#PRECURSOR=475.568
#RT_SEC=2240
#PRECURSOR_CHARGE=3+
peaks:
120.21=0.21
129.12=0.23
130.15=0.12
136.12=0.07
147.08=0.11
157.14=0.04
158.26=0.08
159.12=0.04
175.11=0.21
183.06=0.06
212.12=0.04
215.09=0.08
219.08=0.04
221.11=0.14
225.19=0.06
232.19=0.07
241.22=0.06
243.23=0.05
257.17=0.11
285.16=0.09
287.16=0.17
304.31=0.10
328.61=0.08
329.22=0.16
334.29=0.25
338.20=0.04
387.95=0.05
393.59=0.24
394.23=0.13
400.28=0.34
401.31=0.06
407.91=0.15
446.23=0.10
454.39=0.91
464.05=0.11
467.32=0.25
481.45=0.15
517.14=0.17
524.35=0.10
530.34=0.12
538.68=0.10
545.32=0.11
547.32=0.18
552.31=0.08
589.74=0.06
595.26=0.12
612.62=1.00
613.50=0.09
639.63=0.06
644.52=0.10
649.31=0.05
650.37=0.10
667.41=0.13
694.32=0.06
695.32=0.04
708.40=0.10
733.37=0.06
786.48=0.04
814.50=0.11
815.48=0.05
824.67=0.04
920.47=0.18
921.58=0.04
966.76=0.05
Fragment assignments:
| m/z | ion |
|---|---|
| 334.29 | b(5)^2 |
| 120.21 | imm. F |
| 175.11 | y(1) |
| 517.14 | b(8)^2 |
| 481.45 | b(7)^2 |
| 407.91 | b(6)^2 |
| 221.11 | b(3)^2 |
| 667.41 | b(5) |
| 814.50 | b(6) |
| 257.17 | a(2) |
| 464.05 | y(4) |
| 446.23 | y(4)-18 |
| 644.52 | y(10)^2 |
| 285.16 | b(2) |
| 158.26 | y(1)-17 |
| 552.31 | b(9)^2 |
| 649.31 | b(5)-18 |
| 815.48 | b(6) isotope |
| 157.14 | y(1)-18 |
Candidate: HFRPEFFAAM[Oxidation]R (near certain, 99%)
Calculated monoisotopic mass: 1423.6819 Da; Explained intensity: 27%; Bonds covered: 9 of 10; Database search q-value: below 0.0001; Source protein: L-lysine-epsilon aminotransferase (lat, I7FH82); Protein's organism: Mycolicibacterium smegmatis; Residues whose order the peaks leave open: P4-E5

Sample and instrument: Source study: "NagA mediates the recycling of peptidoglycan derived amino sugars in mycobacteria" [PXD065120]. Sample species: Mycolicibacterium smegmatis. Enzyme used for proteolysis: trypsin. The instrument in this experiment was Orbitrap Fusion. Expect fragment mass errors of up to 0.5 m/z.